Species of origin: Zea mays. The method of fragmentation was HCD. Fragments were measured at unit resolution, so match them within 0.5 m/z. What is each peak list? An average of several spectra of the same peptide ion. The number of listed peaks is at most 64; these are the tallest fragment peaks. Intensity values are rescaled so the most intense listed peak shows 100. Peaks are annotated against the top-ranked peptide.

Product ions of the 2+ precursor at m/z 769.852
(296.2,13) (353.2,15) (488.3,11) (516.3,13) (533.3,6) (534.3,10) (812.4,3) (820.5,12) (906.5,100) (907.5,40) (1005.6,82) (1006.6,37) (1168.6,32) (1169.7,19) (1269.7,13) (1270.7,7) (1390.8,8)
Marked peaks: b4-H2O = 353.2, b5-H2O = 516.3, b5 = 534.3, y8 = 906.5, y8 M+1 = 907.5, y9 = 1005.6, y9 M+1 = 1006.6, y10 = 1168.6, y10 M+1 = 1169.7, y11 = 1269.7, y11 M+1 = 1270.7
ID: GPDTYVSESALEDR
How sure: 0.90
PTMs: none | Calculated monoisotopic mass: 1537.6896 Da | Matched intensity: 88% | Cleavages seen: 4 of 13 | Residues whose order the peaks leave open: G1-D3, S7-R14